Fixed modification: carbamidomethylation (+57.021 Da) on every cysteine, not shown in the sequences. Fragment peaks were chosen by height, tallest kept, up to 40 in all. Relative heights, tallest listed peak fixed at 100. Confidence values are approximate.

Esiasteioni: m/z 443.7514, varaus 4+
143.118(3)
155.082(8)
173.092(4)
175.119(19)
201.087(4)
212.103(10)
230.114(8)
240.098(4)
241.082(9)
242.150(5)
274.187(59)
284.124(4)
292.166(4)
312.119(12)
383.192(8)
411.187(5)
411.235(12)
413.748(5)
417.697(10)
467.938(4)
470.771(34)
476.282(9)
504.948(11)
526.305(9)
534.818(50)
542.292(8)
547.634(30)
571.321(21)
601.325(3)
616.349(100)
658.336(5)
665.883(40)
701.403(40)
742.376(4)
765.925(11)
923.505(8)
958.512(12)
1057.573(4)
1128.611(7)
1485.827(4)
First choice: IQEAVYKNVRPAEVR, almost certain, 99%
Precursor error: +1.4 ppm; Bonds covered: 10 of 14; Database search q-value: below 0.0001; Taxon: Mus musculus; Observed mass: 1770.976 Da
Peak annotations:
143.118(3) <unassigned>
155.082(8) <unassigned>
173.092(4) <internal EA-CO>
175.119(19) <y1>
201.087(4) <internal EA>
212.103(10) <unassigned>
230.114(8) <unassigned>
240.098(4) <unassigned>
241.082(9) <unassigned>
242.150(5) <b2>
274.187(59) <y2>
284.124(4) <unassigned>
292.166(4) <internal YK>
312.119(12) <unassigned>
383.192(8) <unassigned>
411.187(5) <unassigned>
411.235(12) <y10³⁺>
413.748(5) <y7²⁺>
417.697(10) <unassigned>
467.938(4) <y12³⁺>
470.771(34) <y8²⁺>
476.282(9) <unassigned>
504.948(11) <unassigned>
526.305(9) <y9-NH3²⁺>
534.818(50) <y9²⁺>
542.292(8) <unassigned>
547.634(30) <unassigned>
571.321(21) <y5>
601.325(3) <unassigned>
616.349(100) <y10²⁺>
658.336(5) <unassigned>
665.883(40) <y11²⁺>
701.403(40) <y12²⁺>
742.376(4) <unassigned>
765.925(11) <y13²⁺>
923.505(8) <y8-NH3>
958.512(12) <unassigned>
1057.573(4) <unassigned>
1128.611(7) <unassigned>
1485.827(4) <unassigned>

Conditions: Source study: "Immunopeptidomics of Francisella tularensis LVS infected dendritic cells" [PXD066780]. MHC-II (I-Ab) complexes were immunoprecipitated with Y-3P antibody, acid-eluted and cleaned by SCX and C18 solid-phase extraction. Bacterial pellets were lysed in SDC and digested with Lys-C/trypsin. Nano-LC C18 reversed phase with positive-mode HCD DDA on a Q Exactive. Take into account that no protease digestion was applied to these peptides. The experiment used Q Exactive as its mass spectrometer.